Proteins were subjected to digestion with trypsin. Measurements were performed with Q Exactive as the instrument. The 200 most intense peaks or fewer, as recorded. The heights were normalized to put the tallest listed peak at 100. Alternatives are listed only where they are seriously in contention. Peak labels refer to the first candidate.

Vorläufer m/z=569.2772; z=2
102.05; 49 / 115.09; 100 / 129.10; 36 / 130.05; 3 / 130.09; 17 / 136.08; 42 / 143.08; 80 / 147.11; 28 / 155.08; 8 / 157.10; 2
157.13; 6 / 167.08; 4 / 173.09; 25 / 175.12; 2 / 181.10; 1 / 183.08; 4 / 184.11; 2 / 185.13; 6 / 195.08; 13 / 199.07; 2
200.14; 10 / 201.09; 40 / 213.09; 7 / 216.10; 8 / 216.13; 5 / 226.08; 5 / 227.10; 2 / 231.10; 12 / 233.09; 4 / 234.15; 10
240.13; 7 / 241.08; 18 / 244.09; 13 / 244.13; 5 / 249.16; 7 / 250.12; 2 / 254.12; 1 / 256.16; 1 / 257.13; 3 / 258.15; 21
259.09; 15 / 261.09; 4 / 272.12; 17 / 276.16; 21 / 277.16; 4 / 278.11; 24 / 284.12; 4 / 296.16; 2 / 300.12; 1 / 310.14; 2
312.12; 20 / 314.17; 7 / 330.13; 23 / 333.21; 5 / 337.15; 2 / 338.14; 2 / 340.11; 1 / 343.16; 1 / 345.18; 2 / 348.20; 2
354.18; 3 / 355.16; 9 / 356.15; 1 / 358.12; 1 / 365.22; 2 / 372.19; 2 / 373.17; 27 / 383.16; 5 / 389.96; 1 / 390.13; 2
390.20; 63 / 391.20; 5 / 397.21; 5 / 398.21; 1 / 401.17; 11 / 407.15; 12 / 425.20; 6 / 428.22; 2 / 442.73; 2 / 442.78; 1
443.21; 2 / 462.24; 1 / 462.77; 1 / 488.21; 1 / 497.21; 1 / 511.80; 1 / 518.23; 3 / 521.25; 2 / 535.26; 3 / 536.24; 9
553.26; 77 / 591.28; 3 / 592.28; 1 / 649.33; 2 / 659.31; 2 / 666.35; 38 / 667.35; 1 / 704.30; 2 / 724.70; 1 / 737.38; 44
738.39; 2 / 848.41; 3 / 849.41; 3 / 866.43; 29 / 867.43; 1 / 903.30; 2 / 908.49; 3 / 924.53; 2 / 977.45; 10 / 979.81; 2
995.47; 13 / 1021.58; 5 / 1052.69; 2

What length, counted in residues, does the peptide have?
Number of residues: 10.

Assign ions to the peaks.
a(2)+ at 115.09; b(2)+ at 143.08; y(4)+ at 553.26; y(3)+ at 390.20; y(6)+ at 737.38; Y immonium at 136.08; internal AE at 201.09; y(5)+ at 666.35; y(1)-H2O+ at 129.10; y(7)+ at 866.43; y(1)+ at 147.11; y(3)-NH3+ at 373.17; internal AE-CO at 173.09; internal YN at 278.11; internal AEE at 330.13; y(2)-H2O+ at 258.15; y(2)+ at 276.16; internal AEE-H2O at 312.12; internal EE-H2O at 241.08; b(3)+ at 272.12; y(1)-NH3+ at 130.09; internal EE at 259.09; internal NE at 244.09; y(8)+ at 995.47; internal EE-CO at 231.10; b(4)+ at 401.17; y(4)-NH3+ at 536.24; internal NE-CO at 216.10; internal EAL at 314.17; internal LY-CO at 249.16; internal AL at 185.13; internal AL-CO at 157.13; y(7)-NH3++ at 425.20; b(4)-H2O+ at 383.16; a(3)+ at 244.13; internal LYN at 391.20; internal NE-H2O at 226.08; internal AE-H2O at 183.08; internal LY at 277.16; y(7)-NH3+ at 849.41; y(4)-H2O+ at 535.26; y(7)-H2O+ at 848.41; internal EEAL at 443.21; internal YN-CO at 250.12; y(6)+ M+1 at 738.39; internal EAL-H2O at 296.16; y(3)-H2O+ at 372.19; y(5)-NH3+ at 649.33; internal ALY at 348.20; internal ALYN at 462.24; b(3)-H2O+ at 254.12; y(5)+ M+1 at 667.35; y(7)+ M+1 at 867.43

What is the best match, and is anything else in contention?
{"AAEEALYNEK": "99%"}

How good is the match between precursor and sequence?
Expected m/z 569.2748; deviation +4.3 ppm.

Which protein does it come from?
Treponemal membrane protein B (tmpB, P29720, Treponema phagedenis), residues 286 to 295; number of other genes with the same peptide: 1.

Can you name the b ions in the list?
b2, b3 and b4.

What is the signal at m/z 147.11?
m/z 147.11 corresponds to y(1)+, i.e. the last residue (K), charge 1+.